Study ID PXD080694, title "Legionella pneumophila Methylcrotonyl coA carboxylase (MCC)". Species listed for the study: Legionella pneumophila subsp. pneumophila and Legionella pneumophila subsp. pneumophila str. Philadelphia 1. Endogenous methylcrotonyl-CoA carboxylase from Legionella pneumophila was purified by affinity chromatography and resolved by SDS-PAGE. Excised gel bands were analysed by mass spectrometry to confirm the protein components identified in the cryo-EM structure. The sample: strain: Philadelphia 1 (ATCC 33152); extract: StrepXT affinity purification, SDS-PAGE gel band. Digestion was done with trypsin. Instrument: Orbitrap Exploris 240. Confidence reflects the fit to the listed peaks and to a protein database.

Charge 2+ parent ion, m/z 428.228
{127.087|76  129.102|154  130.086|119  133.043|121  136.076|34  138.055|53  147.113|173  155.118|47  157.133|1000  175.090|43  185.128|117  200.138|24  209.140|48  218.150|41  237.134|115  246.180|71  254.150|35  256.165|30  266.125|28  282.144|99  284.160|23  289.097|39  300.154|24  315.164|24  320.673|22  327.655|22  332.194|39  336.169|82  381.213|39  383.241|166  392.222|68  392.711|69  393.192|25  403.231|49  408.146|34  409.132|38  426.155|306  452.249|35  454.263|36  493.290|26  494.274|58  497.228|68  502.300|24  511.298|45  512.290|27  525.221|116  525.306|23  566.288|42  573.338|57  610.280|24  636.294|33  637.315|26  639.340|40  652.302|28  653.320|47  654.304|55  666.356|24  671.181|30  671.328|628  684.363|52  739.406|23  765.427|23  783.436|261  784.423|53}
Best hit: AIC[Carbamidomethyl]QHVK, probability 0.99
Monoisotopic mass: 854.4433 Da
Bond coverage: 6 of 6
From protein: Biotin carboxylase (lpg1829, Q5ZUG9)
Species: Legionella pneumophila
Neutral mass: 854.441 Da
Residues the ladder does not order: none
Peak assignments: 157.13 = a2, 671.33 = y5, 426.16 = int(C[Carbamidomethyl]QH), 147.11 = y1, 383.24 = y3, 129.10 = y1-H2O, 133.04 = imm C(cam), 130.09 = y1-NH3, 185.13 = b2, 525.22 = int(C[Carbamidomethyl]QHV), 237.13 = int(HV), 336.17 = y5++, 246.18 = y2, 392.71 = y6++, 494.27 = y4-NH3, 654.30 = y5-NH3, 784.42 = y6, 209.14 = int(HV-CO), 511.30 = y4, 289.10 = int(C[Carbamidomethyl]Q), 266.13 = int(QH), 493.29 = y4-H2O, 610.28 = b5, 327.66 = y5-NH3++